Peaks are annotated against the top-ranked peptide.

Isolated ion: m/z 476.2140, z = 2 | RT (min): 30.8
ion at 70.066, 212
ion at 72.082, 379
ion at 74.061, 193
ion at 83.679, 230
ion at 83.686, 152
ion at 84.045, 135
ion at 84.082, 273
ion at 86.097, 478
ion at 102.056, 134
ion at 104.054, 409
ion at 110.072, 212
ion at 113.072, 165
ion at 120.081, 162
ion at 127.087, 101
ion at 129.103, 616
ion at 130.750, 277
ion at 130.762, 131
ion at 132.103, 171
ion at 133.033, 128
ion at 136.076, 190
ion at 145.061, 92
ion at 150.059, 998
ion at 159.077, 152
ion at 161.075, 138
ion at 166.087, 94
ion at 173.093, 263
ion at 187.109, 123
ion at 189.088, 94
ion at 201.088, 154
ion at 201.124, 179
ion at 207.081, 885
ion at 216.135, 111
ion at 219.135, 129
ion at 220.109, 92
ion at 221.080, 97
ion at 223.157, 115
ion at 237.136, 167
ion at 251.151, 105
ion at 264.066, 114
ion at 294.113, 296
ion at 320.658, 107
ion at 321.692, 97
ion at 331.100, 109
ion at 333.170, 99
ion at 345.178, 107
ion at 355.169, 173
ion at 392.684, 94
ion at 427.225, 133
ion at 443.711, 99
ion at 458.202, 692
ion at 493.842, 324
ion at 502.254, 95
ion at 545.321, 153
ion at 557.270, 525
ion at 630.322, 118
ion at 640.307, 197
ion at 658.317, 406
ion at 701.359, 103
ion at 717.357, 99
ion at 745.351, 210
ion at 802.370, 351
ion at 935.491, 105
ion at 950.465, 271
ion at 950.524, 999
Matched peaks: y1 150.059 | y2 207.081 | y3 294.113 | b4 458.202 | b5 557.270 | b6 658.317 | b7 745.351 | b8 802.370 | b6-H2O 640.307 | b6-H2O++ 320.658 | b8-H2O++ 392.684 | a6 630.322 | a7 717.357 | internal VTSG 345.178 | imm V 72.082 | imm T 74.061 | imm E-H2O 84.045 | imm E 102.056 | imm M 104.054
Best candidate: REGDVTSGM (99%)
Chemical formula: C36H62N12O16S; Calculated mass: 950.4127 Da; Precursor error: +0.7 ppm; Explained intensity: 43%; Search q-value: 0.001; Source protein: Zinc finger RNA-binding protein (ZFR, Q96KR1); Location: 878-886

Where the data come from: Sample source (organism): Homo sapiens. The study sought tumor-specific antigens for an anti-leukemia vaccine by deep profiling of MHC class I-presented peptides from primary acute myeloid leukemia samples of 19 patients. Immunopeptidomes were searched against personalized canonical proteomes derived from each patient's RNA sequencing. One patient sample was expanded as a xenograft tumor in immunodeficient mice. Sample details: material: xenograft tumor from NSG mouse; clinical group: acute myeloid leukemia; extract: MHC class I peptides. There was no protease digestion in this experiment. The instrument was Q Exactive HF.